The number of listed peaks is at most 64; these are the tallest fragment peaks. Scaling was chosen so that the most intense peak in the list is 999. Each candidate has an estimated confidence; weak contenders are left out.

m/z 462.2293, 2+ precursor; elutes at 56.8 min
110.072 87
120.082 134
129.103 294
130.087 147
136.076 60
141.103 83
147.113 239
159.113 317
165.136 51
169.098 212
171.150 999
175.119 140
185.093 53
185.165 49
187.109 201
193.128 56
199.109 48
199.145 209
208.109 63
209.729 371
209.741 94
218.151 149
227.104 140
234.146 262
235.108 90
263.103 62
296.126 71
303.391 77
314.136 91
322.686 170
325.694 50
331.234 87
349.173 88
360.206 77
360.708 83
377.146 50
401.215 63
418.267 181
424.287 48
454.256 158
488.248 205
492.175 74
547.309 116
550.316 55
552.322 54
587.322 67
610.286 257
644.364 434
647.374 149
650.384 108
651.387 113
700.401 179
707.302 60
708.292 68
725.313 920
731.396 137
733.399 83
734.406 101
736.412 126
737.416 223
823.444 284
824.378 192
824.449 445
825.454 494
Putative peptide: VVDFNDSK (99%)
Formula: C40H62N10O15 | Intensity explained: 37% | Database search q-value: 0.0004 | Protein: GH05406p (mRpS30, Q9VXP3) | Location: 81-88 | Organism: Drosophila melanogaster | Order taken from the database: F4-N5
Labelled peaks: 171.150 [a2]; 725.313 [y6]; 129.103 [y1-H2O]; 234.146 [y2]; 610.286 [y5]; 147.113 [y1]; 199.145 [b2]; 824.378 [y7]; 130.087 [y1-NH3]; 120.082 [immonium F]; 349.173 [y3]; 492.175 [int. DFND]; 708.292 [y6-NH3]; 707.302 [y6-H2O]; 377.146 [int. DFN]

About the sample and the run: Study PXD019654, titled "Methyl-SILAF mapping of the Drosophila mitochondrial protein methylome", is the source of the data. Sample source (organism): Drosophila melanogaster. The proteins underwent trypsin digestion. Fragmentation | HCD.